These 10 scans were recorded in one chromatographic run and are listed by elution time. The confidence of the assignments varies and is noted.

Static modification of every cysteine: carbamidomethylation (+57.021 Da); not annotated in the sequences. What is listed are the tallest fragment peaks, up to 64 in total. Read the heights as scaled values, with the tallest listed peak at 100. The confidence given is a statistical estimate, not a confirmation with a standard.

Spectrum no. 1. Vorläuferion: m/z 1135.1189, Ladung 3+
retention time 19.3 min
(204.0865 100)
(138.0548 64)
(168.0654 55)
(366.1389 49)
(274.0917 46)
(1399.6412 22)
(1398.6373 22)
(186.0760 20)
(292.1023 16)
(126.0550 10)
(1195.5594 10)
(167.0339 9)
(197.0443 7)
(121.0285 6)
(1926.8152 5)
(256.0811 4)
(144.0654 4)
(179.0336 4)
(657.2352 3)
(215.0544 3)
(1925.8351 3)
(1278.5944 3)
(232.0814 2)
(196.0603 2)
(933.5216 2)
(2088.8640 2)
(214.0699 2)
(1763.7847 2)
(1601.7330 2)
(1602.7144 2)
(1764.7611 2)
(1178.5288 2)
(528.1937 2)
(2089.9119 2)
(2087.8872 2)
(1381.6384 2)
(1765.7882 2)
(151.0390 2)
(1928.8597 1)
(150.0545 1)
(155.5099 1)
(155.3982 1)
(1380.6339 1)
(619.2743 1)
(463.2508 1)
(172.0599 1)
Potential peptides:
1) DIENFNSTQK with an N-glycan of about 2206 Da, composition not settled, taking the precursor as the M+2 isotope peak, 90%
Observed mass: 3402.335 Da
Fragment assignments: ox HexNAc fragment (138.0548); ox HexNAc fragment (144.0654); ox HexNAc-2H2O (168.0654); ox HexNAc-H2O (186.0760); ox HexNAc (204.0865); ox NeuAc-H2O (274.0917); ox NeuAc (292.1023); ox HexHexNAc (366.1389); y4 (463.2508); ox Hex2HexNAc (528.1937); b5 (619.2743); ox HexHexNAcNeuAc (657.2352); Y0 (1195.5594); Y1 (1398.6373); Y1 isotope (1399.6412); Y2 (1601.7330); Y3 (1763.7847); Y4 (1925.8351); Y5 (2087.8872)

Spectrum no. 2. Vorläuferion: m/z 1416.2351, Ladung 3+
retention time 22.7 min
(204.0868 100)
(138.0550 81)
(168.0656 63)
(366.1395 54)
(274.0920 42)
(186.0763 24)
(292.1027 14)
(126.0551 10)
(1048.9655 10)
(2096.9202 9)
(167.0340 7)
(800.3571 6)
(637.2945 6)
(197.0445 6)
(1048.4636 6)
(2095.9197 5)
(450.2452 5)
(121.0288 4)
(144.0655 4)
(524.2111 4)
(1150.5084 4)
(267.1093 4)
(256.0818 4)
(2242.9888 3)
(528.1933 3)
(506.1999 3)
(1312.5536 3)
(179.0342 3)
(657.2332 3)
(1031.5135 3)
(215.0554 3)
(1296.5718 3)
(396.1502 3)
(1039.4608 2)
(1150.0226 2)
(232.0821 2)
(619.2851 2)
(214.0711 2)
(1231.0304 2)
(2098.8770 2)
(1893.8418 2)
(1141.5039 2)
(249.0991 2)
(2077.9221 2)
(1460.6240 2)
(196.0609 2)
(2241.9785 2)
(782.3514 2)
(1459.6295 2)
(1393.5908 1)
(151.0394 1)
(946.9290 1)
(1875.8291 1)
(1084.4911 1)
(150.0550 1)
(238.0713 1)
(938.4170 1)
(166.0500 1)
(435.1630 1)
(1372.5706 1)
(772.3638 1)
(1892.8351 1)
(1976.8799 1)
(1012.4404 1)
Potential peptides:
1) EHEGAIYPDNTTDFQR carrying about 2353 Da of N-glycan of unsettled composition, taking the precursor as the M+1 isotope peak, 90%
Observed mass: 4245.683 Da
Fragment assignments: ox HexNAc fragment (138.0550); ox HexNAc fragment (144.0655); ox HexNAc-2H2O (168.0656); ox HexNAc-H2O (186.0763); ox HexNAc (204.0868); b2-H2O (249.0991); b2 (267.1093); ox HexHexNAc (366.1395); b3 (396.1502); b4-H2O (435.1630); y3 (450.2452); b5-H2O (506.1999); b5 (524.2111); ox Hex2HexNAc (528.1933); b6-H2O (619.2851); b6 (637.2945); a7 (772.3638); b7-H2O (782.3514); b7 (800.3571); Y0++ (946.9290); b9 (1012.4404); Y1++ (1048.4636); Y1++ isotope (1048.9655); Y3++ (1231.0304); Y0 (1892.8351); Y0 isotope (1893.8418); Y1 (2095.9197); Y1 isotope (2096.9202)

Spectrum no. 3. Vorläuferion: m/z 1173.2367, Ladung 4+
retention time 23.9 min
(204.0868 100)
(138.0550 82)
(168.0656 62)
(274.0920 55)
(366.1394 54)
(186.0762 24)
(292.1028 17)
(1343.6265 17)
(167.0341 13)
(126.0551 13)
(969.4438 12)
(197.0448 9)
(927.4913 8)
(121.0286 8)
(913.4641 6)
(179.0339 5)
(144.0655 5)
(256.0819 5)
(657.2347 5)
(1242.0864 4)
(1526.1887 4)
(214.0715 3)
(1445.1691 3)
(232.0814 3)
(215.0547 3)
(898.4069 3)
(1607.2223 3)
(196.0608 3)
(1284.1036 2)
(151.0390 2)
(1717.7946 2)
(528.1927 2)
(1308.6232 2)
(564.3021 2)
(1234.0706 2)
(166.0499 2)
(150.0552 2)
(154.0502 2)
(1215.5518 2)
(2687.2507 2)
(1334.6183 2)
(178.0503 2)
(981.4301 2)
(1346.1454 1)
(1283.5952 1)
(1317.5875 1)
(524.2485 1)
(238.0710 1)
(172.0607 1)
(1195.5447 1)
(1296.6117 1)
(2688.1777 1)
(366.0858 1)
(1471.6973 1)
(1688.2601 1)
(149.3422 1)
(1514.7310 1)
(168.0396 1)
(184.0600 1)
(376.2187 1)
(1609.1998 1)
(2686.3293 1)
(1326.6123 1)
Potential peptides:
1) KEHETCLAPELYNGN[Glycan:HexNAc4Hex5NeuAc2]YSTTQK as its M+2 isotope, 90%
Share of listed intensity explained: 79%
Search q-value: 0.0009
From protein: Coagulation factor XIII B chain (F13B, P05160)
Observed mass: 4688.918 Da (M+2 peak)
Fragment assignments: ox HexNAc fragment (138.0550); ox HexNAc fragment (144.0655); ox HexNAc-2H2O (168.0656); ox HexNAc-H2O (186.0762); ox HexNAc (204.0868); ox NeuAc-H2O (274.0920); ox NeuAc (292.1028); ox HexHexNAc (366.1394); y3 (376.2187); b4 (524.2485); ox Hex2HexNAc (528.1927); y5 (564.3021); ox HexHexNAcNeuAc (657.2347); b7 (898.4069); b8 (969.4438); b10 (1195.5447); Y0++ (1242.0864); b11 (1308.6232); Y1++ (1343.6265); Y2++ (1445.1691); b12 (1471.6973); y13 (1514.7310); Y3++ (1526.1887); Y4++ (1607.2223); Y5++ (1688.2601)

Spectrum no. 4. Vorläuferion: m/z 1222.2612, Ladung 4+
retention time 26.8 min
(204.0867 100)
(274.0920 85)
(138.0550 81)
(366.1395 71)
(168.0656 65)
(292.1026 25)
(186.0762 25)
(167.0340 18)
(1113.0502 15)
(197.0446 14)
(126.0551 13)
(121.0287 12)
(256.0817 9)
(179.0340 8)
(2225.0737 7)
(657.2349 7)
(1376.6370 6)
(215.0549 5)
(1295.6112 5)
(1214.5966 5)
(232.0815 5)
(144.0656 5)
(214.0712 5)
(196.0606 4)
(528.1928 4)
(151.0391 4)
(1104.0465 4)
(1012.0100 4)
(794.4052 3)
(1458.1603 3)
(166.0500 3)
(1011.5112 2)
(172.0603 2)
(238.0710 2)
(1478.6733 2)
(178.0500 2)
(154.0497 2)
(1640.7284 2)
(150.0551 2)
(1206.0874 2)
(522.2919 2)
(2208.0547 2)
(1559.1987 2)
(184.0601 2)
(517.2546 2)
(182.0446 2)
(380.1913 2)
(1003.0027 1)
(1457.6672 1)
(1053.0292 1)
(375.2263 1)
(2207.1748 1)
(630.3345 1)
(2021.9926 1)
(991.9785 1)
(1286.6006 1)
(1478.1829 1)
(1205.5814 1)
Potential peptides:
1) ELHHLQEQNVSNAFLDK with an N-glycan of about 2864 Da, composition not settled, 90%
Observed mass: 4885.016 Da
Fragment assignments: ox HexNAc fragment (138.0550); ox HexNAc fragment (144.0656); ox HexNAc-2H2O (168.0656); ox HexNAc-H2O (186.0762); ox HexNAc (204.0867); ox HexHexNAc (366.1395); y3 (375.2263); b3 (380.1913); b4 (517.2546); y4 (522.2919); ox Hex2HexNAc (528.1928); b5 (630.3345); y7 (794.4052); Y0++ (1011.5112); Y0++ isotope (1012.0100); Y1++ (1113.0502); Y2++ (1214.5966); Y3++ (1295.6112); Y4++ (1376.6370); Y5++ (1457.6672); Y5++ isotope (1458.1603); Y0 (2021.9926); Y1 (2225.0737)

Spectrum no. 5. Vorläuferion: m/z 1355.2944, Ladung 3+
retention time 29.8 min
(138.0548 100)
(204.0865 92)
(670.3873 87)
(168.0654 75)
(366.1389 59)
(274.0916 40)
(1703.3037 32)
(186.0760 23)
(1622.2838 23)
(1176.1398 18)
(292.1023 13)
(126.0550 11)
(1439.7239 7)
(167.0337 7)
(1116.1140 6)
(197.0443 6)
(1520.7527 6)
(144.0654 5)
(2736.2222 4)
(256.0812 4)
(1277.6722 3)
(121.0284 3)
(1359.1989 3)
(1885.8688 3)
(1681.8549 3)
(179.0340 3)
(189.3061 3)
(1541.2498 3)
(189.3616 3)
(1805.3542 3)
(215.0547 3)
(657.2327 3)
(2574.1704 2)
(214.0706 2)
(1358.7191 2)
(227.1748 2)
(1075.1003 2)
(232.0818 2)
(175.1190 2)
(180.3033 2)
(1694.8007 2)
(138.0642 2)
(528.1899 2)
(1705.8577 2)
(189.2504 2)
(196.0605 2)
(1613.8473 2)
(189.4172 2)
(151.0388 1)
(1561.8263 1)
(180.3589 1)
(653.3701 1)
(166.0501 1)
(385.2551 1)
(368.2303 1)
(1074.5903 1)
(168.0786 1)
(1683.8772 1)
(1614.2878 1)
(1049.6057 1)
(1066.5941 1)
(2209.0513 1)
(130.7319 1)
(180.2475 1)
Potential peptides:
1) IIVPLNNREN[Glycan:HexNAc4Hex5NeuAc1]ISDPTSPLR as its M+2 isotope, 90%
Share of listed intensity explained: 77%
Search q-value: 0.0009
From protein: Immunoglobulin J chain (JCHAIN, P01591)
Observed mass: 4062.861 Da (M+2 peak)
Fragment assignments: ox HexNAc fragment (138.0548); ox HexNAc fragment (144.0654); ox HexNAc-2H2O (168.0654); y1 (175.1190); ox HexNAc-H2O (186.0760); ox HexNAc (204.0865); b2 (227.1748); ox NeuAc-H2O (274.0916); ox NeuAc (292.1023); ox HexHexNAc (366.1389); y3-NH3 (368.2303); y3 (385.2551); ox Hex2HexNAc (528.1899); ox HexHexNAcNeuAc (657.2327); y6 (670.3873); b9 (1049.6057); Y0++ (1074.5903); Y0++ isotope (1075.1003); Y1++ (1176.1398); Y2++ (1277.6722); Y4++ (1439.7239); Y5++ (1520.7527)

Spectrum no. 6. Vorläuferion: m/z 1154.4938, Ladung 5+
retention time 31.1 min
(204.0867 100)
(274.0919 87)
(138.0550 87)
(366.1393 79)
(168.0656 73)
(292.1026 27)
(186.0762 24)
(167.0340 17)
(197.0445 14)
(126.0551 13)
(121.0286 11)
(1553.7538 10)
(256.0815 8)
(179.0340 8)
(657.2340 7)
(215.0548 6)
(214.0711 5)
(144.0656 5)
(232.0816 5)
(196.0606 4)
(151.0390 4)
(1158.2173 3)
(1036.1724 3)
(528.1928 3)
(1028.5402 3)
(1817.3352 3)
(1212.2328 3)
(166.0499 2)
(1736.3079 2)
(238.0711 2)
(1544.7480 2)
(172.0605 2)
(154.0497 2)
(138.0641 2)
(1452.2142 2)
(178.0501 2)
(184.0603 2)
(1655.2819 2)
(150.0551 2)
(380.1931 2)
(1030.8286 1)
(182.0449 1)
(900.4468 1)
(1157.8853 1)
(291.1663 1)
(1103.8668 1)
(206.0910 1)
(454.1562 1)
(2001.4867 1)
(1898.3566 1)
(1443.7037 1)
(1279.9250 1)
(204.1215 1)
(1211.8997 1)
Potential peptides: none found
Observed mass: 5767.433 Da

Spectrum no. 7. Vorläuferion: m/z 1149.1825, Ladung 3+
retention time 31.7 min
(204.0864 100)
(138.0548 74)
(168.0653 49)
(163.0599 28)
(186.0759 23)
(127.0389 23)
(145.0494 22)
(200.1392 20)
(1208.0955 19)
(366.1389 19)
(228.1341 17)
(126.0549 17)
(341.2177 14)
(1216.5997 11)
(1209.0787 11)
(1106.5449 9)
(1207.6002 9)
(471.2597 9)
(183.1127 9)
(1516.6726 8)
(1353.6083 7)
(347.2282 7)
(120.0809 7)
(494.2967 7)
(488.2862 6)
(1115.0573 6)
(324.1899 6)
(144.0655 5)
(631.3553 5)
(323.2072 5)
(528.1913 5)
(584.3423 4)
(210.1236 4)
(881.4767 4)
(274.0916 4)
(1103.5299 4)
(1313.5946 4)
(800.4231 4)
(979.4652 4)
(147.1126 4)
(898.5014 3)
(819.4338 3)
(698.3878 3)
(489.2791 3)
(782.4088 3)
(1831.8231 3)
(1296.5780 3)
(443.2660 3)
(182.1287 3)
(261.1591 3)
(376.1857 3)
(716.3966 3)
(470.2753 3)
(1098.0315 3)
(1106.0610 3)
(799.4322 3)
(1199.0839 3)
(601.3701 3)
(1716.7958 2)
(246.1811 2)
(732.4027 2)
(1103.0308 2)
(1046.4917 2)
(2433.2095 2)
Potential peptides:
1) QVLFLDTVYGNCSTHFTVK carrying about 1216 Da of N-glycan of unsettled composition, 90%
Observed mass: 3444.526 Da
Fragment assignments: imm(F) (120.0809); ox HexNAc fragment (138.0548); ox HexNAc fragment (144.0655); y1 (147.1126); ox HexNAc-2H2O (168.0653); ox HexNAc-H2O (186.0759); a2 (200.1392); ox HexNAc (204.0864); b2-H2O (210.1236); b2 (228.1341); y2 (246.1811); LF internal (261.1591); b3-H2O (323.2072); b3-NH3 (324.1899); b3 (341.2177); y3 (347.2282); ox HexHexNAc (366.1389); FLD internal (376.1857); b4-H2O (470.2753); b4-NH3 (471.2597); b4 (488.2862); y4 (494.2967); ox Hex2HexNAc (528.1913); b5-NH3 (584.3423); b5 (601.3701); y5 (631.3553); b6-H2O (698.3878); b6 (716.3966); y6 (732.4027); b7-H2O (799.4322); b7-NH3 (800.4231); y7 (819.4338); b8-H2O (898.5014); y8 (979.4652); Y0++ (1115.0573); Y1++ (1216.5997); y11 (1313.5946)

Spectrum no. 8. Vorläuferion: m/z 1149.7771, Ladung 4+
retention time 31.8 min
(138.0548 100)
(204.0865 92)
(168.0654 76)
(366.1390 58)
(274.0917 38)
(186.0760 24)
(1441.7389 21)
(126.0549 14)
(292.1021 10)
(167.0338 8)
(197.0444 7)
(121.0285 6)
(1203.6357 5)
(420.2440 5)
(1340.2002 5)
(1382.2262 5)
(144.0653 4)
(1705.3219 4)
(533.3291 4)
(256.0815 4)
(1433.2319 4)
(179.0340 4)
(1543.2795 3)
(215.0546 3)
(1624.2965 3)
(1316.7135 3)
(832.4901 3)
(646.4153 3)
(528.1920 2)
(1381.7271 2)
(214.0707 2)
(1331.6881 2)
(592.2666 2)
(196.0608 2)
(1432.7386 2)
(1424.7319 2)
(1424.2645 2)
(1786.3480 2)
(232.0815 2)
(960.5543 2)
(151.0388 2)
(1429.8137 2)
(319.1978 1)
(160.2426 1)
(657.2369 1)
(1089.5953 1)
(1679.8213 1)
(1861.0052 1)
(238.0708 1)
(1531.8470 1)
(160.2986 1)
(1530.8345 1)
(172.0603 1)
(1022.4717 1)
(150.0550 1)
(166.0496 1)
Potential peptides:
1) MVSHHNLTTGATLINEQWLLTTAK with an N-glycan of about 1915 Da, composition not settled, taking the precursor as the M+2 isotope peak, 90%
Observed mass: 4595.079 Da
Fragment assignments: ox HexNAc fragment (138.0548); ox HexNAc fragment (144.0653); ox HexNAc-2H2O (168.0654); ox HexNAc-H2O (186.0760); ox HexNAc (204.0865); y3 (319.1978); ox HexHexNAc (366.1390); y4 (420.2440); ox Hex2HexNAc (528.1920); y5 (533.3291); b5 (592.2666); y6 (646.4153); y7 (832.4901); y8 (960.5543); y9 (1089.5953); y10 (1203.6357); y11 (1316.7135); Y0++ (1340.2002); y12 (1429.8137); Y1++ (1441.7389); y13 (1530.8345); y13 isotope (1531.8470); Y2++ (1543.2795); Y3++ (1624.2965); Y4++ (1705.3219); Y5++ (1786.3480); y17 (1861.0052)

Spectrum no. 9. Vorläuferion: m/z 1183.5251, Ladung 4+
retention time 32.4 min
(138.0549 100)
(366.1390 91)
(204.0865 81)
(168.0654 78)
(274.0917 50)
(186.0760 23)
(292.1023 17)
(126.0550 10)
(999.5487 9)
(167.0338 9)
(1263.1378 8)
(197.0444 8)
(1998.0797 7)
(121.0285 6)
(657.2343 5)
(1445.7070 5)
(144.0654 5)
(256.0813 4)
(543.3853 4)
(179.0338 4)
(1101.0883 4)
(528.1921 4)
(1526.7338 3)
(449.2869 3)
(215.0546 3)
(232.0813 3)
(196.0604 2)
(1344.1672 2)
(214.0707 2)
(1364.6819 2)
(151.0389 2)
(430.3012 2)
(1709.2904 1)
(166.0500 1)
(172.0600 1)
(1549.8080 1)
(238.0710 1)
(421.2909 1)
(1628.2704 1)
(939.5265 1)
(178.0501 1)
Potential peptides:
1) VVLHPN[Glycan:HexNAc6Hex7NeuAc2]YSQVDIGLIK as its M+1 isotope, 90%
Share of listed intensity explained: 87%
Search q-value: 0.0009
From protein: Haptoglobin (HP, P00738)
Observed mass: 4730.071 Da (M+1 peak)
Fragment assignments: ox HexNAc fragment (138.0549); ox HexNAc fragment (144.0654); ox HexNAc-2H2O (168.0654); ox HexNAc-H2O (186.0760); ox HexNAc (204.0865); ox NeuAc-H2O (274.0917); ox NeuAc (292.1023); ox HexHexNAc (366.1390); a4 (421.2909); y4 (430.3012); b4 (449.2869); ox Hex2HexNAc (528.1921); y5 (543.3853); ox HexHexNAcNeuAc (657.2343); Y1++ (999.5487); Y2++ (1101.0883); Y4++ (1263.1378); Y5++ (1344.1672); Y1 (1998.0797)

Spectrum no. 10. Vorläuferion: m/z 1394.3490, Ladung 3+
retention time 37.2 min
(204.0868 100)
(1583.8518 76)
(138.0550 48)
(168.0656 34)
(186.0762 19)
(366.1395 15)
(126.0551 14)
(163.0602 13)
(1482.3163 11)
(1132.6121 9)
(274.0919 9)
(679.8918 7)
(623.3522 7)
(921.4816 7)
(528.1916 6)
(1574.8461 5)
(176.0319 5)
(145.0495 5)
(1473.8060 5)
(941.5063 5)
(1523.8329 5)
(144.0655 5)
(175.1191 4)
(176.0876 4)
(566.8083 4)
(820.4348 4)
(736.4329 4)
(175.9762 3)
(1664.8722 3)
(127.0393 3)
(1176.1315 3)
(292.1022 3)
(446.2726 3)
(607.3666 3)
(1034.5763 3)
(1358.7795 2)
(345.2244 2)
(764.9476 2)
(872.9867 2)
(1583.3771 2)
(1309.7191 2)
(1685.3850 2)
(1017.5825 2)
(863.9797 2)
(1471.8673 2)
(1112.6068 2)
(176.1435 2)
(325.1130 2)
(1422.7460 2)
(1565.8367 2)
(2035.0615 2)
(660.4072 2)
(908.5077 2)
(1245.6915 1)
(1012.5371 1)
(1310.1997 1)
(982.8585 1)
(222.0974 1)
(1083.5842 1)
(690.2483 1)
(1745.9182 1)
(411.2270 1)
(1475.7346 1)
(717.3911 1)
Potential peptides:
1) LSLHRPALEDLLLGSEANLTCTLTGLR with an N-glycan of about 1216 Da, composition not settled, taking the precursor as the M+1 isotope peak, 90%
Observed mass: 4180.025 Da
Fragment assignments: ox HexNAc fragment (138.0550); ox HexNAc fragment (144.0655); ox HexNAc-2H2O (168.0656); y1 (175.1191); ox HexNAc-H2O (186.0762); ox HexNAc (204.0868); y3 (345.2244); ox HexHexNAc (366.1395); PALE internal (411.2270); y4 (446.2726); ox Hex2HexNAc (528.1916); b10++ (566.8083); b5 (607.3666); b11++ (623.3522); y6 (660.4072); b12++ (679.8918); b13++ (736.4329); b14++ (764.9476); y7 (820.4348); b16-H2O++ (863.9797); b16++ (872.9867); b17++ (908.5077); y8 (921.4816); b9 (1017.5825); y9 (1034.5763); b10 (1132.6121); b11 (1245.6915); b24++ (1310.1997); b12 (1358.7795); b13 (1471.8673); y14-NH3 (1475.7346); Y0++ (1482.3163); Y1++ (1583.8518); Y2++ (1685.3850)

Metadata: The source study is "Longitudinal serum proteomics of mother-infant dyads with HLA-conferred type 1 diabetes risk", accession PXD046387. Species sampled: Homo sapiens. Serum proteomes were profiled longitudinally in mother-infant dyads with HLA-conferred type 1 diabetes susceptibility, where infants were weaned to extensively hydrolyzed or regular infant formula. Maternal samples were taken in pregnancy, at delivery and postpartum, and infant samples from cord blood onward, to study feeding effects, dyad correlations and perinatal and age-related changes. The sample: material: serum; clinical group: HLA-conferred type 1 diabetes risk; time: time of delivery. Digestion protease: trypsin. MS2 spectra: HCD, acquired on Q Exactive HF.